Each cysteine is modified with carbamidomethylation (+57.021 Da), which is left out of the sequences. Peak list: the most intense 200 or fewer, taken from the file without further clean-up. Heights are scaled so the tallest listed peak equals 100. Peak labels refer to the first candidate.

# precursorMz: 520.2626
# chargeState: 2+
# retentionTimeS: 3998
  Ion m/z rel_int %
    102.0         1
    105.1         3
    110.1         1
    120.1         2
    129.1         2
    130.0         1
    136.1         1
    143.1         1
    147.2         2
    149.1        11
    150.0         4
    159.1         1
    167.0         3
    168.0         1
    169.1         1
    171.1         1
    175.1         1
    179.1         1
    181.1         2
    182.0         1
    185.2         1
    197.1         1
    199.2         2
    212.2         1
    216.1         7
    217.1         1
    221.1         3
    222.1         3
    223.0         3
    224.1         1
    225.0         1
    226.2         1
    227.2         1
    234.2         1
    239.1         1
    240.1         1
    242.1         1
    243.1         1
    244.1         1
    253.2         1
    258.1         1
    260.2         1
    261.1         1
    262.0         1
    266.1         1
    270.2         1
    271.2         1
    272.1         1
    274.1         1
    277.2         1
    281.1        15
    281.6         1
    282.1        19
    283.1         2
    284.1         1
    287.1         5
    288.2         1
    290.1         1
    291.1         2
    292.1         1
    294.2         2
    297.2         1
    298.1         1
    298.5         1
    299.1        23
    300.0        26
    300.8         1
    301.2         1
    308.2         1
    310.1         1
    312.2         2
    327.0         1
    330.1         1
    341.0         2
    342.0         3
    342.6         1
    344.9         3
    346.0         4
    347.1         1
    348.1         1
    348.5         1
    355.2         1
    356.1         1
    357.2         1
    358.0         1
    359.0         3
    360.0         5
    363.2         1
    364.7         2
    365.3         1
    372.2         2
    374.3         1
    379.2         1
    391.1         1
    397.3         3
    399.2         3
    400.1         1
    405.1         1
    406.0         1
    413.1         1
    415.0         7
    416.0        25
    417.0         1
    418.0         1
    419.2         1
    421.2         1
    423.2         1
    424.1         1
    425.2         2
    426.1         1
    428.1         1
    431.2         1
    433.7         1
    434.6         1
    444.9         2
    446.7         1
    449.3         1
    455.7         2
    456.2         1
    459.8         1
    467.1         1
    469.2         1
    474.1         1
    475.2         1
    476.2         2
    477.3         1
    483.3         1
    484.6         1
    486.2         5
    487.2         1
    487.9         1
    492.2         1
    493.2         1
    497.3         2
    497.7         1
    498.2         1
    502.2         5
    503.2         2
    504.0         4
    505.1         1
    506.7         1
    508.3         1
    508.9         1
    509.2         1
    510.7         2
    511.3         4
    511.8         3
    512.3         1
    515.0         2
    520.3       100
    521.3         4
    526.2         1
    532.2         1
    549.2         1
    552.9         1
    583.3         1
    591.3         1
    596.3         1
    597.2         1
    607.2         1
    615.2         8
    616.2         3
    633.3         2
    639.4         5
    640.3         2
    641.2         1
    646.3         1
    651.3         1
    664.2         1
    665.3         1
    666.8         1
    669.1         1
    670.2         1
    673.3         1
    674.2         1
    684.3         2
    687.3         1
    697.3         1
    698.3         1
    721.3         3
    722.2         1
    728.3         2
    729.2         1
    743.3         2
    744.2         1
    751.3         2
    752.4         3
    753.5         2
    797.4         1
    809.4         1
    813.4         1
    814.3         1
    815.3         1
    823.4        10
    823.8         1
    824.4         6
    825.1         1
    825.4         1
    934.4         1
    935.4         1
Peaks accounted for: 175.1 is y(1) +R, 399.2 is y(3) +SH, 486.2 is y(4) +S, 615.2 is y(5) +E, 199.2 is b(2) +[Gln->pyro-Glu]-QS, 181.1 is b(2)-H2O, 511.3 is p-H2O^2+, 110.1 is H immonium, 400.1 is y(3) iso1, 487.2 is y(4) iso1, 616.2 is y(5) iso1
Peptide matches: {"[Gln->pyro-Glu]-QSLIESSHR": 0.99}
PTMs: cyclisation to pyroglutamate on the N-terminus; Molecular formula: C43H70N14O16; Bond coverage: 5 of 8; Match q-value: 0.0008; Organism: Mus musculus; Measured neutral mass: 1038.511 Da; Order not fixed by the main ion series: Q1-S2, S7-H8

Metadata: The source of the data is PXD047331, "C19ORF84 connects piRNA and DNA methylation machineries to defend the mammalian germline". Sample source (organism): Mus musculus. The proteins had been digested by trypsin. For these measurements the instrument was Orbitrap Fusion Lumos and fragmentation was done by HCD. Fragment tolerance: 0.5 m/z.